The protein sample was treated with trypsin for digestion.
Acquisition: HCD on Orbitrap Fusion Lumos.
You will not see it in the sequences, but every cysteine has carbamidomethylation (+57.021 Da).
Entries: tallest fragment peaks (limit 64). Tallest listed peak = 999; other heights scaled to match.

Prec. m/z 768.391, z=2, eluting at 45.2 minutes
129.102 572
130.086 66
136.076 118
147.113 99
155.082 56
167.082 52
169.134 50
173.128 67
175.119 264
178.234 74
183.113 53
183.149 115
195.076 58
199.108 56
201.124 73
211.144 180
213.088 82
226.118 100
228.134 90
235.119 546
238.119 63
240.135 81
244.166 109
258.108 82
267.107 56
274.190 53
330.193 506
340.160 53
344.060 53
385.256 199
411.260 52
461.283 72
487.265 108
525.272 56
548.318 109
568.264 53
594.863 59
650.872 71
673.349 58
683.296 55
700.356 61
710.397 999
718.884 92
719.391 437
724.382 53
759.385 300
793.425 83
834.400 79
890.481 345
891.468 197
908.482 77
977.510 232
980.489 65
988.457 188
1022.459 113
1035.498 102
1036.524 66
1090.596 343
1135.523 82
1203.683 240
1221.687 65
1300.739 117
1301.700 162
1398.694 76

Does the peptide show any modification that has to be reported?
Yes, record phosphorylation on S11.

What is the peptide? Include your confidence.
HPLLSPGGPQS[+79.9663]PLR
P(correct): 0.99

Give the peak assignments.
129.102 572 ?
130.086 66 ?
136.076 118 ?
147.113 99 ?
155.082 56 int. PG
167.082 52 ?
169.134 50 ?
173.128 67 int. LS-CO
175.119 264 y1
178.234 74 ?
183.113 53 int. LS-H2O
183.149 115 int. PL-CO
195.076 58 ?
199.108 56 ?
201.124 73 int. LS
211.144 180 int. PL
213.088 82 ?
226.118 100 int. PQ
228.134 90 ?
235.119 546 b2
238.119 63 ?
240.135 81 ?
244.166 109 ?
258.108 82 ?
267.107 56 ?
274.190 53 ?
330.193 506 b3-H2O
340.160 53 int. GGPQ
344.060 53 ?
385.256 199 y3
411.260 52 int. PLLS
461.283 72 b4
487.265 108 ?
525.272 56 ?
548.318 109 b5
568.264 53 ?
594.863 59 ?
650.872 71 y13-H3PO4^2+
673.349 58 ?
683.296 55 ?
700.356 61 ?
710.397 999 ?
718.884 92 ?
719.391 437 precursor-H3PO4^2+
724.382 53 ?
759.385 300 precursor-H2O^2+
793.425 83 y8-H3PO4
834.400 79 y7
890.481 345 y9-H3PO4
891.468 197 ?
908.482 77 ?
977.510 232 y10-H3PO4
980.489 65 ?
988.457 188 y9
1022.459 113 ?
1035.498 102 ?
1036.524 66 ?
1090.596 343 y11-H3PO4
1135.523 82 ?
1203.683 240 y12-H3PO4
1221.687 65 ?
1300.739 117 y13-H3PO4
1301.700 162 ?
1398.694 76 y13

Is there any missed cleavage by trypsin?
Count: 0.

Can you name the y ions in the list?
y1, y3, y7, y9 and y13.